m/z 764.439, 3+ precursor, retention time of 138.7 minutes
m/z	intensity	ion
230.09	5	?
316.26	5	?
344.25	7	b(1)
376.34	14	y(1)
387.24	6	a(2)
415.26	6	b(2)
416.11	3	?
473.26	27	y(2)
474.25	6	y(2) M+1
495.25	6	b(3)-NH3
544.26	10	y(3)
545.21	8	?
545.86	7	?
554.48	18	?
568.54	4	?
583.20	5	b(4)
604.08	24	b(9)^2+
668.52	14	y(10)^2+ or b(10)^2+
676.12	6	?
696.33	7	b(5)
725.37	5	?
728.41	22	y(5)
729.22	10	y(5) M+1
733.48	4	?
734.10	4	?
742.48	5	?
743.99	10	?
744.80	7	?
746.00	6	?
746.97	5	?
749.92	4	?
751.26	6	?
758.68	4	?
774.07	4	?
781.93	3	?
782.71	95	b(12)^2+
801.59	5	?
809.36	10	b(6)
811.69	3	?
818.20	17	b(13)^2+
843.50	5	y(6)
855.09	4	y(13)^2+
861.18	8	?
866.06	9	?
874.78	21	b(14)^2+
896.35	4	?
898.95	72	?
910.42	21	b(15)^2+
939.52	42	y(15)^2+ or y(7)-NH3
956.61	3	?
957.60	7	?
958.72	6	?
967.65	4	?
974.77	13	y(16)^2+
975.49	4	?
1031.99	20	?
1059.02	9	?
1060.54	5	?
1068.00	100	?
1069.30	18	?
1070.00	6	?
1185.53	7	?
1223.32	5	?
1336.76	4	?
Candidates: {"(+229.16)-NAPAIIFIDELDAIAPK(+229.16) with a sodium ion in place of a proton (+21.982 Da); the site is not settled": "90%"}
Observed mass: 2290.295 Da

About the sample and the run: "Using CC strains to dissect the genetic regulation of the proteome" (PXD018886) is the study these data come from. The material is from Mus musculus. Liver lysed in urea/EPPS, reduced, alkylated, Lys-C/trypsin digested, TMT11plex labelled with pooled reference channel, basic pH reversed-phase fractionation (12 of 24 fractions), nanoLC on Accucore C18, Orbitrap Fusion Lumos SPS-MS3. The sample: material: liver; strain: Collaborative Cross inbred strains (mixed); mixed: 10 Collaborative Cross mice of both sexes plus pooled reference channel. The digestion used trypsin. Acquired on Orbitrap Fusion Lumos with CID. Fragment m/z values are accurate only to about 0.5.